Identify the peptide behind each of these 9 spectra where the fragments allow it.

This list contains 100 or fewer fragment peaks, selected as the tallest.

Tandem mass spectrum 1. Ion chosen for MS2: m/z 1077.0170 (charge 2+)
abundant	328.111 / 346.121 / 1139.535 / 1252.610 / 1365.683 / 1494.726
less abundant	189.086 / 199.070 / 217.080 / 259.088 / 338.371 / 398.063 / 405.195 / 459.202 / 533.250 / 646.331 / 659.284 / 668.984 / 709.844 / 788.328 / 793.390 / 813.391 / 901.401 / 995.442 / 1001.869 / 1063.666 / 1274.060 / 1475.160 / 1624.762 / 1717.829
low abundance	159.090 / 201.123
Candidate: DTELAEELLQW[+31.9898]FLQEEK, probability 0.90
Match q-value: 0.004
From protein: Clathrin heavy chain 1 (CLTC, Q00610)
Order taken from the database: D1-T2, A5-E6, Q10-W11, E15-K17
Fragment assignments: {"159.090": "imm W", "189.086": "a2", "199.070": "b2-H2O", "217.080": "b2", "259.088": "int EE", "328.111": "b3-H2O", "346.121": "b3", "405.195": "y3", "459.202": "b4", "533.250": "y4", "646.331": "y5", "659.284": "b6", "788.328": "b7", "793.390": "y6", "901.401": "b8", "1139.535": "y8", "1252.610": "y9", "1365.683": "y10", "1494.726": "y11"}

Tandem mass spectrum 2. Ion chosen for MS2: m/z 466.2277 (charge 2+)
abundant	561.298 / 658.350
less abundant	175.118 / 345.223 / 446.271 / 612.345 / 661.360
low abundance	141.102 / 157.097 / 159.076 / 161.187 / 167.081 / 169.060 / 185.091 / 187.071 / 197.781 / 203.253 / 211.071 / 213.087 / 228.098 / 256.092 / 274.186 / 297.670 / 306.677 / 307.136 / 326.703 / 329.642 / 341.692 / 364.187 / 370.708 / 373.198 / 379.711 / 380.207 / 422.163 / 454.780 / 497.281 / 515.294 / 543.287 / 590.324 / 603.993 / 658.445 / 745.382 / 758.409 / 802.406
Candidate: EGSPS[+27.9949]TAVR, probability 0.90
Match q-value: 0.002
From protein: Serine/threonine-protein kinase/endoribonuclease IRE2 (ERN2, Q76MJ5)
Order taken from the database: none
Fragment assignments: {"157.097": "int SP-CO", "159.076": "a2", "167.081": "int SP-H2O", "169.060": "b2-H2O", "175.118": "y1", "185.091": "int SP", "187.071": "b2", "213.087": "int PS[+27.9949]", "256.092": "b3-H2O", "274.186": "y2", "345.223": "y3", "364.187": "y7-H2O++", "373.198": "y7++", "446.271": "y4", "543.287": "y5-H2O", "561.298": "y5", "658.350": "y6", "745.382": "y7", "802.406": "y8"}

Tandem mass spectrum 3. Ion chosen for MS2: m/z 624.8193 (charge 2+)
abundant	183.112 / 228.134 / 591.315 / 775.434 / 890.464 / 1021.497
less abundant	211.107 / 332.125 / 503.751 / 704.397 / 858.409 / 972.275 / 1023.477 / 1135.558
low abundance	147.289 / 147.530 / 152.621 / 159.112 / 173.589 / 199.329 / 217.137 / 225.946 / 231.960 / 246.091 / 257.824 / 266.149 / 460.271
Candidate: LNMDAIMEAIK, probability 0.99
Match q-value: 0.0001
From protein: Propionyl-CoA carboxylase alpha chain, mitochondrial (PCCA, P05165)
Order taken from the database: E8-K11
Fragment assignments: {"211.107": "b2-NH3", "228.134": "b2", "246.091": "int NM", "332.125": "int MEA", "460.271": "y4", "591.315": "y5", "704.397": "y6", "775.434": "y7", "890.464": "y8", "1021.497": "y9", "1135.558": "y10"}

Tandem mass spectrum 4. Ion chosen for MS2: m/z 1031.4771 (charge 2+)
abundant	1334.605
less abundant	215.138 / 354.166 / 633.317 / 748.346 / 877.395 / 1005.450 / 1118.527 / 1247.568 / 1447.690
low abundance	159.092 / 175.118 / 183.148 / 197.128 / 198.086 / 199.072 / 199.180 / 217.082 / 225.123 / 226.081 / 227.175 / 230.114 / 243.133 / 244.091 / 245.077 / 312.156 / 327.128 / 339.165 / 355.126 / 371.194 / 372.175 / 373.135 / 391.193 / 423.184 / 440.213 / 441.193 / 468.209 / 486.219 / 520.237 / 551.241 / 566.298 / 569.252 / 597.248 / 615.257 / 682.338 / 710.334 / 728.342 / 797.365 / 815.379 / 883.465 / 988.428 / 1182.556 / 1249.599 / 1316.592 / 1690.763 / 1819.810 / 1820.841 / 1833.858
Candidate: ELES[+27.9949]QISELQEDLESER, probability 0.75; alternatively something else, probability 0.25
Fragment assignments: {"175.118": "y1", "199.072": "int SE-H2O", "215.138": "a2", "217.082": "int SE", "225.123": "b2-H2O", "226.081": "int S[+27.9949]Q-H2O", "243.133": "b2", "244.091": "int S[+27.9949]Q", "245.077": "int ES[+27.9949]", "354.166": "b3-H2O", "355.126": "int ES[+27.9949]Q-H2O", "371.194": "int ELQ", "372.175": "b3", "373.135": "int ES[+27.9949]Q", "391.193": "y3", "486.219": "int LES[+27.9949]Q", "520.237": "y4", "597.248": "b5-H2O", "615.257": "b5", "633.317": "y5", "710.334": "b6-H2O", "728.342": "b6", "748.346": "y6", "797.365": "b7-H2O", "815.379": "b7", "877.395": "y7", "988.428": "y8-NH3", "1005.450": "y8", "1118.527": "y9", "1247.568": "y10", "1316.592": "y11-H2O", "1334.605": "y11", "1447.690": "y12", "1690.763": "y14", "1819.810": "y15"}

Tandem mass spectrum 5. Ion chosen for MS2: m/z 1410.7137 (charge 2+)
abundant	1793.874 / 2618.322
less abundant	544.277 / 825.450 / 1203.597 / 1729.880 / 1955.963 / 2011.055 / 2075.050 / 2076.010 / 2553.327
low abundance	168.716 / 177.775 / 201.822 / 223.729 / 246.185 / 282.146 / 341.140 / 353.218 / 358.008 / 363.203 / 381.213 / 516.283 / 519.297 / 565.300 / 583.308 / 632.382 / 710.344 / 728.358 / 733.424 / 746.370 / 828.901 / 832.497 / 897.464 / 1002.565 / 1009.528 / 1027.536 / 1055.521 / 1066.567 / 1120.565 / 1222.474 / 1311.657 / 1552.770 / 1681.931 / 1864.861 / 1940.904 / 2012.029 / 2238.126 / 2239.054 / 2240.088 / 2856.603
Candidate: TTPPSVYPLAPGSAAQTN[+0.9840]SM[+15.9949]VTLGCLVK, probability 0.60; alternatively TTPPSVYPLAPGSAAQ[+0.9840]TNSM[+15.9949]VTLGCLVK, probability 0.25
Fragment assignments, taking the likeliest candidate: {"246.185": "y2", "282.146": "b3-H2O", "381.213": "int PPSV", "519.297": "y5", "544.277": "int PPSVY", "565.300": "b6-H2O", "583.308": "b6", "632.382": "y6", "728.358": "b7-H2O", "733.424": "y7", "746.370": "b7", "832.497": "y8", "1002.565": "y10-CH4SO", "1009.528": "b10-H2O", "1027.536": "b10", "1066.567": "y10", "1203.597": "y24-H2O++", "1552.770": "y15", "1729.880": "y18-CH4SO", "1793.874": "y18", "2011.055": "y21-CH4SO", "2075.050": "y21", "2238.126": "y22", "2618.322": "y26"}

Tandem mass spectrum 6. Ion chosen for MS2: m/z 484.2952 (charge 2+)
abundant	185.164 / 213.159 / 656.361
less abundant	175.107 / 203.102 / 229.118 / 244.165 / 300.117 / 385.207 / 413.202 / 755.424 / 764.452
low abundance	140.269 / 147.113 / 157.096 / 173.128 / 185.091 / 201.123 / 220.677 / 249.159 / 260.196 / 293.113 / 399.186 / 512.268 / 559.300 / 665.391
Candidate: LVVPSDIPK, probability 0.99
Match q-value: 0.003
From protein: Protein furry homolog-like (FRYL, O94915)
Order taken from the database: L1-V2, S5-I7
Fragment assignments: {"147.113": "y1", "157.096": "int PS-CO", "185.091": "int PS", "185.164": "a2", "201.123": "int DI-CO", "213.159": "b2", "229.118": "int DI", "244.165": "y2", "300.117": "int PSD", "399.186": "int VPSD", "413.202": "int PSDI", "559.300": "y5", "656.361": "y6", "755.424": "y7"}

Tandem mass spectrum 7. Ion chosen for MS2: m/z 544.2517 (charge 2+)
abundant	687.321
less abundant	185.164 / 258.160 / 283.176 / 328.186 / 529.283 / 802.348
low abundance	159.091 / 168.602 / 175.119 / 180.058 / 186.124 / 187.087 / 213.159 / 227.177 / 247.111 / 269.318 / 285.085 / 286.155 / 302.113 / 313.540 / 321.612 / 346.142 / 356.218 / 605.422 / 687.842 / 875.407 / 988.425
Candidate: VWDPNWDR, probability 0.98
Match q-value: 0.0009
From protein: Serine/threonine-protein phosphatase PGAM5, mitochondrial (PGAM5, Q96HS1)
Order taken from the database: P4-D7
Fragment assignments: {"159.091": "imm W", "175.119": "y1", "258.160": "a2", "286.155": "b2", "302.113": "int WD", "687.321": "y5", "802.348": "y6", "988.425": "y7"}

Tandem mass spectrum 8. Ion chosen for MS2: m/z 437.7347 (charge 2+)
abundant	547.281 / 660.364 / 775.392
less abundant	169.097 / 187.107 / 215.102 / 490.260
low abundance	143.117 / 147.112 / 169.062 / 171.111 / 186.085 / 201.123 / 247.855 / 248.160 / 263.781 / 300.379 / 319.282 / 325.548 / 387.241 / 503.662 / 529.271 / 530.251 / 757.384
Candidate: VDIGGGQTK, probability 0.99
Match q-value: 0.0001
From protein: Endoplasmic reticulum chaperone BiP (HSPA5, P11021)
Order taken from the database: G5-Q7
Fragment assignments: {"143.117": "int IG-CO", "147.112": "y1", "171.111": "int IG", "186.085": "int GQ", "187.107": "a2", "215.102": "b2", "248.160": "y2", "490.260": "y5", "529.271": "y6-H2O", "530.251": "y6-NH3", "547.281": "y6", "660.364": "y7", "757.384": "y8-H2O", "775.392": "y8"}

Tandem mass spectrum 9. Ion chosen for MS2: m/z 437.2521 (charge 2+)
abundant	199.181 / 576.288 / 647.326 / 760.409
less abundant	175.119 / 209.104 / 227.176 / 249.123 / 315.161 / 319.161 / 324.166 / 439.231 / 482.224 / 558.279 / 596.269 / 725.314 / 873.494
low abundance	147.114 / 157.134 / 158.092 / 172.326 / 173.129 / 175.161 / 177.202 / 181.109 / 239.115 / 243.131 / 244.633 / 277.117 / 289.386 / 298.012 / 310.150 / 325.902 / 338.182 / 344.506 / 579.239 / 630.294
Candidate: LLAHTYR, probability 0.99
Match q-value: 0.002
From protein: Serine/threonine-protein kinase/endoribonuclease IRE1 (ERN1, O75460)
Order taken from the database: none
Fragment assignments: {"158.092": "y1-NH3", "175.119": "y1", "181.109": "int AH-CO", "199.181": "a2", "209.104": "int AH", "227.176": "b2", "239.115": "int HT", "310.150": "int AHT", "315.161": "y5-H2O++", "324.166": "y5++", "338.182": "y2", "439.231": "y3", "558.279": "y4-H2O", "576.288": "y4", "630.294": "y5-NH3", "647.326": "y5", "760.409": "y6", "873.494": "parent"}

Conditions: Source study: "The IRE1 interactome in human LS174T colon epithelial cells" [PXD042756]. The sample is from Homo sapiens. Protease: trypsin. For these measurements the instrument was Q Exactive. Peaks come from MaxQuant's processed lists, in which most multiply charged fragments are given as 1+.